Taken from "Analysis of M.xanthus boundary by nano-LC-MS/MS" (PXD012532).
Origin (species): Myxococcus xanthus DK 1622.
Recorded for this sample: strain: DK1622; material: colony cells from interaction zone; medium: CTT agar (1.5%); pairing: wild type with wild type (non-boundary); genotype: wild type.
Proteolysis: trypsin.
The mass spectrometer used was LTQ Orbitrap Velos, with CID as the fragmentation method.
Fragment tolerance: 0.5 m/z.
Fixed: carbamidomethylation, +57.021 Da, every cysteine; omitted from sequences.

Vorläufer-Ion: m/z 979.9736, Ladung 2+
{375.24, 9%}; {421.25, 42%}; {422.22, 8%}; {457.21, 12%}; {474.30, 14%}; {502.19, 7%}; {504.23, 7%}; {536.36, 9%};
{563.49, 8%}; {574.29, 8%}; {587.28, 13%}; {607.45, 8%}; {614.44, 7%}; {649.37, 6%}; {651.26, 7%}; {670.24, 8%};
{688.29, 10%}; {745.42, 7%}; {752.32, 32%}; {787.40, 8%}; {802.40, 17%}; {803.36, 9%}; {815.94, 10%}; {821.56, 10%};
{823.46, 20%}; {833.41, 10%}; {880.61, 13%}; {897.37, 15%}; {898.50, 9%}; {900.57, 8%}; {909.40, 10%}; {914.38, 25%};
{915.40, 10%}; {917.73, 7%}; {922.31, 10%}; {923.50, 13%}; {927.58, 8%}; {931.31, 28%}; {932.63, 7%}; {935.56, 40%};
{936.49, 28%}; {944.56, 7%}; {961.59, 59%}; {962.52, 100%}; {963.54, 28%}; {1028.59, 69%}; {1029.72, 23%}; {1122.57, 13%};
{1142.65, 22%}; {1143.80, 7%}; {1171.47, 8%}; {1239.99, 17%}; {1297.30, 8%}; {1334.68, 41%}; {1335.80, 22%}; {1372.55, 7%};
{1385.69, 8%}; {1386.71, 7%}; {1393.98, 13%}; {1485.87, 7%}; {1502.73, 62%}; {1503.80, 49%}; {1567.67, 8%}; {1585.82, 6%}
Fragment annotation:
y5: 504.23
y6: 651.26
y7: 752.32
y8: 823.46
y9: 922.31
y11: 1122.57
y13: 1334.68
y15: 1502.73
y18^2: 880.61
b5: 457.21
y10-18^2: 502.19
b6-18: 536.36
y13 iso1: 1335.80
y15 iso1: 1503.80
Top hit: QAAGEPAPDTVVATFGDGQK [secure]
Modified residues: none | Monoisotopic mass: 1957.9381 Da | Precursor error: -2.8 ppm | Matched intensity: 27% | Bonds covered: 9 of 19 | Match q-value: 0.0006 | Protein match: Lipoprotein (MXAN_4966, Q1D2K1) | Position in protein: 36-55 | Peptide ends: one end was not made by the enzyme | Stretches of unproven order: Q1-A2, A3-E5, P6-A7, P8-D9, T10-V11, G16-K20